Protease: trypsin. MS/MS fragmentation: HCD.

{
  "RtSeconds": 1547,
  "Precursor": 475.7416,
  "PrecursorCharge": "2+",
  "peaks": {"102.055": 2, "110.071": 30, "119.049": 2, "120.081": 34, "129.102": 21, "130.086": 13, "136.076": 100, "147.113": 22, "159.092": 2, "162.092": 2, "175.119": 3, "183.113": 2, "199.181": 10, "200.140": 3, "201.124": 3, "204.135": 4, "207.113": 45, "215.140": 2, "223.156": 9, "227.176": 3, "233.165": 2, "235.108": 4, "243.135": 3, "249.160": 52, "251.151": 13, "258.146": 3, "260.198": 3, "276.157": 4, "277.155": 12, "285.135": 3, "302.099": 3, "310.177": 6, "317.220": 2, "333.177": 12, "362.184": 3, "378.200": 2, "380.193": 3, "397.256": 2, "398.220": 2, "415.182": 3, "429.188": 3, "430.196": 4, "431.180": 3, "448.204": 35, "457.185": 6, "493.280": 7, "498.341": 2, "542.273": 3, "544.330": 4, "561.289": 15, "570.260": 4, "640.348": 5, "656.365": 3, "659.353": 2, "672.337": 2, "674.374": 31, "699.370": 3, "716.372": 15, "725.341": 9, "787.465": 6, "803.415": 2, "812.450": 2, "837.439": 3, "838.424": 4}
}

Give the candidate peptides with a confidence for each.
SFGDFHLK
Posterior probability: 99%
Not ruled out: none

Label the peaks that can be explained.
a2 (207.113), imm(F) (120.081), imm(H) (110.071), y1 (147.113), y1-H2O (129.102), y6 (716.372), y1-NH3 (130.086), internal-GDFH (457.185), b2 (235.108), y4 (544.330), y2 (260.198), y5 (659.353), y3 (397.256), internal-FHL (398.220)

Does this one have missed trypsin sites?
None were missed.